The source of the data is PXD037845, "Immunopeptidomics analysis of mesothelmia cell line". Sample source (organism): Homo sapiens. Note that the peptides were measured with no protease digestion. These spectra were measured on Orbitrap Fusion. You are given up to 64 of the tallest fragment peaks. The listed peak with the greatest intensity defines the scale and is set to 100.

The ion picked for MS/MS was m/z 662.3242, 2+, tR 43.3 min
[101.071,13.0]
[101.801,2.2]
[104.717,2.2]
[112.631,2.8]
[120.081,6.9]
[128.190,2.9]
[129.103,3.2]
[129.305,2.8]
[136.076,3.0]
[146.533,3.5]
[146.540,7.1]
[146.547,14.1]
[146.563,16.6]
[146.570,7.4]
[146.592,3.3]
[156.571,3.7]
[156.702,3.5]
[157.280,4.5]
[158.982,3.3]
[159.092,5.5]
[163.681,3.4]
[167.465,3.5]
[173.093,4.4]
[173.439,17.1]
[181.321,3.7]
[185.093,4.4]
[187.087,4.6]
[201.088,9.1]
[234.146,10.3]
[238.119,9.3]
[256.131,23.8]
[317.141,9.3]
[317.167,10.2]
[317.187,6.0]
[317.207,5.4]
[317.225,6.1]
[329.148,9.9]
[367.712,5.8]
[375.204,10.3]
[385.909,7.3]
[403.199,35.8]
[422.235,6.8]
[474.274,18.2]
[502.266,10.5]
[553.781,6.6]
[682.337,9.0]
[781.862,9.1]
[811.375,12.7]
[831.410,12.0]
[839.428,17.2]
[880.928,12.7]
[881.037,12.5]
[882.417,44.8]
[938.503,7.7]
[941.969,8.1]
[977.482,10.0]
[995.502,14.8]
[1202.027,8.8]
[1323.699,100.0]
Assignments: y6 682.337, y7 +E 811.375, y8 +A 882.417, y9 +L 995.502, b2 +AE 201.088, b3 +Q 329.148, y9-H2O 977.482, a2 173.093, Imm-Q 101.071, Imm-Y 136.076
Candidate sequences: {"AEQLAEGGRMVY": "strong, 90%"}
Intensity explained: 21%
Source protein: RNA cytosine C(5)-methyltransferase NSUN2 (NSUN2, Q08J23)
Residues: 307-318
Taxon: Homo sapiens
Order not shown by the fragments: A1-E2, G7-Y12